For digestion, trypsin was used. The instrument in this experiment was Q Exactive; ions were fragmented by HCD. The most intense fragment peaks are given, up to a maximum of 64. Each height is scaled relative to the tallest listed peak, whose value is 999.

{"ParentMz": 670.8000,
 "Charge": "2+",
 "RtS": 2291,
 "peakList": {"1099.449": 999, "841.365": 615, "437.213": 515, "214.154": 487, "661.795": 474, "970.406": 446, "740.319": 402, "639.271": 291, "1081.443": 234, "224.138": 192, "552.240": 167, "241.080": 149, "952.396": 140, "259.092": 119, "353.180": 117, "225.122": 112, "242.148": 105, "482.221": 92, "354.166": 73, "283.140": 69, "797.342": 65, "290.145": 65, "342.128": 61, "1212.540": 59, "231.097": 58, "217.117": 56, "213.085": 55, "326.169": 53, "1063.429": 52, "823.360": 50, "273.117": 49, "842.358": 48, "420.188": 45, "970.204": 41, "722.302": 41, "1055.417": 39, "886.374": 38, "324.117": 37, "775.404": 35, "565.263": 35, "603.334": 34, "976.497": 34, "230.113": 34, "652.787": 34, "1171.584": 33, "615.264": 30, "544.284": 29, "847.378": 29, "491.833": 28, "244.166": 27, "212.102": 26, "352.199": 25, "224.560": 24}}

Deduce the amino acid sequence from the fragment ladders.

The 2+ precursor ion, m/z 670.8000, has neutral mass 1339.585 Da.

From the C-terminus, the y series, with water plus one proton (19.018) as its origin:
y2 290.145: +271.127 = a gap that fits D + R (order open)
y3 437.213: +147.068 = F
y4 552.240: +115.027 = D
y5 639.271: +87.031 = S
y6 740.319: +101.048 = T
y7 841.365: +101.046 = T
y8 970.406: +129.041 = E
y9 1099.449: +129.043 = E
y10 1212.540: +113.091 = L/I
Delta mass, final y ion to intact peptide (MH+): 128.05 = Q

Result: QLEETTSDF[gap 271.127], incomplete where a mass is shown. L = Leu or Ile.

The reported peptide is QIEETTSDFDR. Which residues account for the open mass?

271.127: DR, 271.128 by calculation
Calculated mass 1339.589 Da; observed 1339.585 Da.

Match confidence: near certain, 99%
Identified fragments: 290.145: y2, 437.213: y3, 552.240: y4, 639.271: y5, 740.319: y6, 841.365: y7, 970.406: y8, 1099.449: y9, 1212.540: y10, 242.148: b2, 273.117: y2-NH3, 420.188: y3-NH3, 722.302: y6-H2O, 823.360: y7-H2O, 952.396: y8-H2O, 1081.443: y9-H2O, 224.138: b2-H2O, 225.122: b2-NH3, 353.180: b3-H2O, 354.166: b3-NH3, 482.221: b4-H2O, 886.374: b8-H2O, 214.154: a2, 661.795: prec-H2O^2, 213.085: internal ET-H2O, 231.097: internal ET, 241.080: internal EE-H2O, 259.092: internal EE